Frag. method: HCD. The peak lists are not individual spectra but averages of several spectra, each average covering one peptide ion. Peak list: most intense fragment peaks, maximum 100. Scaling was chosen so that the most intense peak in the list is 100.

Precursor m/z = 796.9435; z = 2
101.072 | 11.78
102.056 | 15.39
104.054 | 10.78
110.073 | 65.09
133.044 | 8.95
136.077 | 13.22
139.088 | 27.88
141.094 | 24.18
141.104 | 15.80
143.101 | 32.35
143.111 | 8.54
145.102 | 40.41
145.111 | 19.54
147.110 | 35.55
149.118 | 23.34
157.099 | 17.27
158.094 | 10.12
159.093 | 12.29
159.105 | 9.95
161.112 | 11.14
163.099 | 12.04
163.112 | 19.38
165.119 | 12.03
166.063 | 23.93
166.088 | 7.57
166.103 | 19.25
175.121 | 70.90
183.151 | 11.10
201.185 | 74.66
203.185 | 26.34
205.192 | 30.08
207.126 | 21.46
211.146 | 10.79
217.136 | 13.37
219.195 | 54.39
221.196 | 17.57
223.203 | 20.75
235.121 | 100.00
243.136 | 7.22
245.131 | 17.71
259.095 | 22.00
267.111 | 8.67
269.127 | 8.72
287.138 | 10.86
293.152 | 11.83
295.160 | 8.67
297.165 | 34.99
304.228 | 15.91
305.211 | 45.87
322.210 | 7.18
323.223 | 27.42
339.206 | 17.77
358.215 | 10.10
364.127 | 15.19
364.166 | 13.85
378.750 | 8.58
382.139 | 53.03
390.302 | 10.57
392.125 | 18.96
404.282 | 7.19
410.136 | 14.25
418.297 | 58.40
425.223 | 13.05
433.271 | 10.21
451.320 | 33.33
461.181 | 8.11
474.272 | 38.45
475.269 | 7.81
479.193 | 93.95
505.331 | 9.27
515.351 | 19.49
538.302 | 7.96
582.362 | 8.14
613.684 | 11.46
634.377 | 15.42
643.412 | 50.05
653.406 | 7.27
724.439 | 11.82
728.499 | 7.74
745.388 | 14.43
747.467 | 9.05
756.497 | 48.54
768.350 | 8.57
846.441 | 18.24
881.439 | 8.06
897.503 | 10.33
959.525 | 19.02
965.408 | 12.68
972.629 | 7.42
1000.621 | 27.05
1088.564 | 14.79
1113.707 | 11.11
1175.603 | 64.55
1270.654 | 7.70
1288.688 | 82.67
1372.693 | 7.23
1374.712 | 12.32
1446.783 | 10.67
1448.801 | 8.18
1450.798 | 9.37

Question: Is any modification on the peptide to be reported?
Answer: Yes - an iTRAQ 8-plex tag on the N-terminus.

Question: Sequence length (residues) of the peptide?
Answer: 12 residues in total.

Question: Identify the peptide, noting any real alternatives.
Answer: [+304.2054]-LSELTAAEGLER
Reliability: confident

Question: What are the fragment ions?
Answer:
175.12	y1+
1175.60	y11+
418.30	b1+
305.21	cleaved tag
474.27	y4+
959.53	y9+
846.44	y8+
634.38	b3+
102.06	imm. E
1088.56	y10+
745.39	y7+
287.14	y2-NH3+
390.30	a1+
158.09	y1-NH3+
505.33	b2+
747.47	b4+
475.27	y4+ isotope

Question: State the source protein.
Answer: 2-oxoglutarate dehydrogenase E1 component (sucA, P0AFG3), residues 204 to 215.